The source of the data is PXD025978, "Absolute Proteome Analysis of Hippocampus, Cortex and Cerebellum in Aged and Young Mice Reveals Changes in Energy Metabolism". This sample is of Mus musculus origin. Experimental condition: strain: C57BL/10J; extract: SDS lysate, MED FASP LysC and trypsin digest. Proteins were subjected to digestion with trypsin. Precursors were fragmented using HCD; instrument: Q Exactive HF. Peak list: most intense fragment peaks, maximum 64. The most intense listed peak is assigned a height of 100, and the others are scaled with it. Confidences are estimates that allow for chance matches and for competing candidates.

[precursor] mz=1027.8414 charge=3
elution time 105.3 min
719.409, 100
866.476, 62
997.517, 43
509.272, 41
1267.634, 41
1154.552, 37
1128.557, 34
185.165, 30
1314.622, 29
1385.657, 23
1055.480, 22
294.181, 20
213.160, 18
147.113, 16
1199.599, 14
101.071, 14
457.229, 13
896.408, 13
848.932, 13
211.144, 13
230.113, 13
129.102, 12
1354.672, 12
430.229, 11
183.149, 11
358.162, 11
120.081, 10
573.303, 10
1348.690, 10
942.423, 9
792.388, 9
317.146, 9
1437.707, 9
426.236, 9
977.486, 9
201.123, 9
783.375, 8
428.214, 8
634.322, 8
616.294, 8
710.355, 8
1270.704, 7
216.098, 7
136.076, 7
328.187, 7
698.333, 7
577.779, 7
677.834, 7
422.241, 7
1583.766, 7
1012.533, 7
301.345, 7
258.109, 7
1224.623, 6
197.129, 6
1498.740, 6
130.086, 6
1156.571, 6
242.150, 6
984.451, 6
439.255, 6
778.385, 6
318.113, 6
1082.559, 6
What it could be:
- VIDELSSCHAVLSTQLADAMMFPISQFK | 99%
Molecular formula: C136H217N33O42S3
Theoretical neutral mass: 3080.5021 Da
Bond coverage: 20 of 27
Identified fragments:
* 101.071 = Q immonium
* 120.081 = F immonium
* 129.102 = y1-18
* 130.086 = y1-17
* 147.113 = y1
* 183.149 = PI-28 internal
* 185.165 = a2
* 201.123 = LS internal
* 211.144 = PI internal
* 213.160 = b2
* 216.098 = SQ internal
* 230.113 = TQ internal
* 242.150 = QL internal
* 258.109 = ADA internal
* 294.181 = y2
* 317.146 = STQ internal
* 318.113 = DAM internal
* 328.187 = b3
* 358.162 = IDE internal
* 422.241 = y3
* 426.236 = PISQ internal
* 428.214 = QLAD internal
* 430.229 = LSTQ internal
* 457.229 = b4
* 509.272 = y4
* 573.303 = PISQF internal
* 577.779 = b11(2+)
* 634.322 = b12(2+)
* 677.834 = b13(2+)
* 719.409 = y6
* 792.388 = b15(2+)
* 848.932 = b16(2+)
* 866.476 = y7
* 977.486 = b19(2+)
* 984.451 = b9
* 997.517 = y8
* 1055.480 = b10
* 1128.557 = y9
* 1154.552 = b11
* 1199.599 = y10
* 1267.634 = b12
* 1314.622 = y11
* 1354.672 = b13
* 1385.657 = y12
* 1437.707 = b14-18
* 1498.740 = y13
* 1583.766 = b15